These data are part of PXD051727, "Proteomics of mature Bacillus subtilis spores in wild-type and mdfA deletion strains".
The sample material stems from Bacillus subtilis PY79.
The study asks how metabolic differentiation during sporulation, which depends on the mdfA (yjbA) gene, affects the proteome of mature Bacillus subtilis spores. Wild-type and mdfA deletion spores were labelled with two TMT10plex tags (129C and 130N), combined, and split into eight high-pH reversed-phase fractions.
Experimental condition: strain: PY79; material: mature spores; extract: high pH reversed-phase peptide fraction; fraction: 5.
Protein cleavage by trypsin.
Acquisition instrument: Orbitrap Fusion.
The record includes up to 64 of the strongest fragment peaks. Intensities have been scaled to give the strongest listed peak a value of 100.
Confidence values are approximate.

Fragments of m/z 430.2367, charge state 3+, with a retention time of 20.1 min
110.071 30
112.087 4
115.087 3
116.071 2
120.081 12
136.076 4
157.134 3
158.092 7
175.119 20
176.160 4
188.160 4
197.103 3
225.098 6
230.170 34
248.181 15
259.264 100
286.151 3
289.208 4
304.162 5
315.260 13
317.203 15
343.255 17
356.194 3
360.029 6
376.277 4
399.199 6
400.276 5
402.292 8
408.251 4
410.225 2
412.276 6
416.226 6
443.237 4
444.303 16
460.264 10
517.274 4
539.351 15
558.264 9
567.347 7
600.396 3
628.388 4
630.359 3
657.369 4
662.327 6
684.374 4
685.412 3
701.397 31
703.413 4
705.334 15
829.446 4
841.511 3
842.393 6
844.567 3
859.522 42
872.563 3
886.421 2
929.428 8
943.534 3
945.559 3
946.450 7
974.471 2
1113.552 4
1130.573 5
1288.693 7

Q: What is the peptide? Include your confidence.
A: [TMT6plex]-ISHFDRER, 0.99

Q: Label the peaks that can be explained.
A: 110.07 -> immonium H, 112.09 -> immonium R-NH3, 120.08 -> immonium F, 158.09 -> y1-NH3, 175.12 -> y1, 230.17 -> tag ion, 286.15 -> y2-H2O, 304.16 -> y2, 315.26 -> a1, 343.26 -> b1, 402.29 -> a2, 412.28 -> b2-H2O, 443.24 -> y3-NH3, 460.26 -> y3, 539.35 -> a3, 558.26 -> y4-NH3, 567.35 -> b3, 705.33 -> y5-NH3, 829.45 -> b5, 842.39 -> y6-NH3, 929.43 -> y7-NH3, 946.45 -> y7, 1288.69 -> p